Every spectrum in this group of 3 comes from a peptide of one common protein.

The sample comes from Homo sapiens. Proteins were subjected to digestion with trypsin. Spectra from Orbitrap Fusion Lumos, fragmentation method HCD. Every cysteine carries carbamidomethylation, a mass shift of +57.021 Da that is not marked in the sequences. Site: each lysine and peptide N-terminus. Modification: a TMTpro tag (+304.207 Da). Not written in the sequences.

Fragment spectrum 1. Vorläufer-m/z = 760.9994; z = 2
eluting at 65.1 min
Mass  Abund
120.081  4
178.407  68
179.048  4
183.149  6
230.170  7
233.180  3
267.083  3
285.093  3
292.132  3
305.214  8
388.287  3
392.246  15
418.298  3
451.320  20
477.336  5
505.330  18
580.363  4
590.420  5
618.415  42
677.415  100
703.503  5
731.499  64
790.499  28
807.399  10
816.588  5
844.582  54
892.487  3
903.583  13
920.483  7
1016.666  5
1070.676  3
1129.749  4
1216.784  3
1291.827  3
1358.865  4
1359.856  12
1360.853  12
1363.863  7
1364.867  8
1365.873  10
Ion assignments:
305.214 tag ion
392.246 b1
451.320 y1
477.336 a2
505.330 b2
580.363 y2
590.420 a3
618.415 b3
677.415 y3
703.503 a4
731.499 b4
790.499 y4
816.588 a5
844.582 b5
903.583 y5
1016.666 y6
1070.676 b7
1129.749 y7
Best candidate: SLLLLPEK
Confidence: confident, 99%

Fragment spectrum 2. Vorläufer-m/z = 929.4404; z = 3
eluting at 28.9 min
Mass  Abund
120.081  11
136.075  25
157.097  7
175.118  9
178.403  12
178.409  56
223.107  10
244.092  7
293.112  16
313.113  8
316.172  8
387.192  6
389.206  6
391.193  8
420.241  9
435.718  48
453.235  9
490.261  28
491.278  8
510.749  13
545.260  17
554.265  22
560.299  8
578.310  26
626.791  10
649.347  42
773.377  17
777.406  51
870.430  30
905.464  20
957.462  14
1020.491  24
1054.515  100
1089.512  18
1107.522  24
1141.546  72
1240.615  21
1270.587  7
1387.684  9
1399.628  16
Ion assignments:
120.081 imm. F
136.075 imm. Y
175.118 y1
244.092 internal-QD
293.112 internal-YE
387.192 y7^2+
391.193 y3
420.241 b1
435.718 y8^2+
490.261 y4
491.278 b2
560.299 b3-18
578.310 b3
649.347 b4
773.377 y7
777.406 b5
870.430 y8
905.464 b6
957.462 y9
1020.491 b7
1054.515 y10
1089.512 b8-18
1107.522 b8
1141.546 y11
1240.615 y12
1270.587 b9
1387.684 y13
1399.628 b10
Best candidate: DASAQQDSYEFVSPSPPADVSER
Confidence: confident, 99%

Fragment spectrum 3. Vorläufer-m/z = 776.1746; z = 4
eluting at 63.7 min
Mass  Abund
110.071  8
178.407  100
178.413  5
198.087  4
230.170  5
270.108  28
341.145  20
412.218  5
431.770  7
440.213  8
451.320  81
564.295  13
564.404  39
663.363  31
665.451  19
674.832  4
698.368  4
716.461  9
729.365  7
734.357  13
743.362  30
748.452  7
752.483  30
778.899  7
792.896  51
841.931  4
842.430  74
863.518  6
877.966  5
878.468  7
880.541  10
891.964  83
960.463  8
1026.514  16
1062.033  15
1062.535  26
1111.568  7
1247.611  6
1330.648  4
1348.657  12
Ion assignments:
110.071 imm. H
270.108 internal-PGD
341.145 internal-PGDA
431.770 y5-18^2+
440.213 internal-PGDAV
451.320 y1
564.404 y2
665.451 y3
698.368 b3
734.357 b10-18^2+
743.362 b10^2+
752.483 y4
792.896 b11^2+
842.430 b12^2+
863.518 y5-17
880.541 y5
891.964 b13^2+
960.463 b5
1026.514 b16^2+
1062.033 b17^2+
1062.535 b17^2+ 13C
1111.568 b18^2+
1247.611 b8
1330.648 b9-18
1348.657 b9
Best candidate: YTEFDSTVTHVVVPGDAVQSTLK
Confidence: confident, 99%

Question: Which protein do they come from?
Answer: BRCA1-associated RING domain protein 1 (BARD1, Q99728).

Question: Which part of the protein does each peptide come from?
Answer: DASAQQDSYEFVSPSPPADVSER (172-194), SLLLLPEK (541-548), YTEFDSTVTHVVVPGDAVQSTLK (597-619).

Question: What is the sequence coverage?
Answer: The covered part amounts to 54 of 777 residues (7%).